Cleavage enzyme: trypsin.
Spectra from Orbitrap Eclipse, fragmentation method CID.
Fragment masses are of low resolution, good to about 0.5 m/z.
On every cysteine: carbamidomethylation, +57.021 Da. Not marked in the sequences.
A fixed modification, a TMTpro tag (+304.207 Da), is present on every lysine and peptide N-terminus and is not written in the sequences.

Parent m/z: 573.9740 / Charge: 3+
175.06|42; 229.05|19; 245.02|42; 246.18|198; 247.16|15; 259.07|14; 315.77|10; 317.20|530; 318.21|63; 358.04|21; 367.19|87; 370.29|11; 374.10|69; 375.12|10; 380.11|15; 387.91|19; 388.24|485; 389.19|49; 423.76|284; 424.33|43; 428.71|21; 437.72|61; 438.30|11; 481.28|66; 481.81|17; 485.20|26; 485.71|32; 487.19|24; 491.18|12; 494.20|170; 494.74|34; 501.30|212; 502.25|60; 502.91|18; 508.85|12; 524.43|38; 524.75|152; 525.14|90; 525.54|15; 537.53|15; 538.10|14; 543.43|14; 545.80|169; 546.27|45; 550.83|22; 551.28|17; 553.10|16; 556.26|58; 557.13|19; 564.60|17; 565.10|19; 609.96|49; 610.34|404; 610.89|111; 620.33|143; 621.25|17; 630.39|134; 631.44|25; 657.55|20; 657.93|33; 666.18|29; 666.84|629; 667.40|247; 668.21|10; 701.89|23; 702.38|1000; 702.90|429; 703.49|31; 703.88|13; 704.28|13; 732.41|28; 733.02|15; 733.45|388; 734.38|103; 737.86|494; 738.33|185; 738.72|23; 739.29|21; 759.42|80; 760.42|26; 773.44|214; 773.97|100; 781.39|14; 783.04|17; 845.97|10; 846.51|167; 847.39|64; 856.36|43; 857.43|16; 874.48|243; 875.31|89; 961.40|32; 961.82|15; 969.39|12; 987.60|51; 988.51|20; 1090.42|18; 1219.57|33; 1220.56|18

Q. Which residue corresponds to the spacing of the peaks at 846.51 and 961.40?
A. Delta = 114.89; match: aspartate (D) (residue mass 115.03).

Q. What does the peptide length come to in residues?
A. Residues: 13.

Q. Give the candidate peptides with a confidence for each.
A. DEALIDEEIAAAR, probability 0.99

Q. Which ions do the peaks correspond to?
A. y1 (175.06), y2 (246.18), y3 (317.20), y4 (388.24), y5 (501.30), y6 (630.39), y7 (759.42), y8 (874.48), y8(2+) (437.72), y9 (987.60), y9(2+) (494.20), y10(2+) (550.83), b3 (620.33), b4 (733.45), b4(2+) (367.19), b5 (846.51), b5(2+) (423.76), b6 (961.40), b6(2+) (481.28), b7(2+) (545.80), b8 (1219.57), b8(2+) (610.34), b9(2+) (666.84), b10(2+) (702.38), b11(2+) (737.86), b12(2+) (773.44), y8-H2O(2+) (428.71), b9-H2O(2+) (657.93), y4 iso1 (389.19), y5 iso1 (502.25), b3 iso1 (621.25), y6 iso1 (631.44), b4 iso1 (734.38), y7 iso1 (760.42), b5 iso1 (847.39), y8 iso1 (875.31), y9 iso1 (988.51), b8 iso1 (1220.56)

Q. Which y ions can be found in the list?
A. y1, y2, y3, y4, y5, y6, y7, y8, y9 and y10.

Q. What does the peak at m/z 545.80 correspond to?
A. Peak at m/z 545.80, assigned b7(2+): the first 7 residues (DEALIDE), charge 2+.

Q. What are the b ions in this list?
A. b3, b4, b5, b6, b7, b8, b9, b10, b11 and b12.

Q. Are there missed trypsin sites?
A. It has none.